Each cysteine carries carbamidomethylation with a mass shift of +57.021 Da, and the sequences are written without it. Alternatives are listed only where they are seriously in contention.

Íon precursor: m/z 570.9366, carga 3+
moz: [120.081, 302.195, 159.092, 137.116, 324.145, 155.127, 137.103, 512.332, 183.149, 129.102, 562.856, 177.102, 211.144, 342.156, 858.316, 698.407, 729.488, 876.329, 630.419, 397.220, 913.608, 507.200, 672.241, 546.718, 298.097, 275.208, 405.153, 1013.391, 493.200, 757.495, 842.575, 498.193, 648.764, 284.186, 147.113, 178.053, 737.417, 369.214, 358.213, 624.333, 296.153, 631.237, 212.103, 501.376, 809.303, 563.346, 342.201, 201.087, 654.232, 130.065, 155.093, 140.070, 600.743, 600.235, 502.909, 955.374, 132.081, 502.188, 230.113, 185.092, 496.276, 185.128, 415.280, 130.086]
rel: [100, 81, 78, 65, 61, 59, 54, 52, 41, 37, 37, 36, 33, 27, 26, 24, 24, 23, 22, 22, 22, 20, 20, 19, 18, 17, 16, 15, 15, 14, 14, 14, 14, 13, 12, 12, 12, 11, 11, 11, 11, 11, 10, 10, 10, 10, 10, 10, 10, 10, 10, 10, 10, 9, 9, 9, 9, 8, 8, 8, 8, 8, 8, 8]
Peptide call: GFHCESSAHWPIFK(+8.01) - 0.99
Modifications: a heavy SILAC label on K14; Molecular formula: C73[13C]6H107N19[15N]2O20S; Precursor mass error: +0.9 ppm; Explained intensity: 61%; Backbone bonds with an ion: 9 of 13; Measured neutral mass: 1709.788 Da; Residues whose order the peaks leave open: G1-F2, E5-A8
Peak identities:
- Imm-F, 120.08
- y2+, 302.20
- Imm-W, 159.09
- y1-H2O+, 137.12
- b3-H2O+, 324.15
- y1+, 155.13
- y4+, 512.33
- internal PI-CO, 183.15
- a2+, 177.10
- internal PI, 211.14
- b3+, 342.16
- b8-H2O+, 858.32
- y5+, 698.41
- b8+, 876.33
- internal WPI, 397.22
- b9++, 507.20
- internal HC, 298.10
- b9+, 1013.39
- b9-H2O++, 498.19
- b11++, 648.76
- y2-H2O+, 284.19
- internal PIF, 358.21
- b10++, 600.24
- y12+++, 502.91
- b4+, 502.19
- y3+, 415.28

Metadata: The sample was taken from Homo sapiens. Experimental condition: strain: HEK293; material: cells; extract: streptavidin pulldown; silac mix: light naive cells vs heavy SBP-tagged eIF4A1-expressing cells. Digestion protease: trypsin. Acquisition instrument: Q Exactive.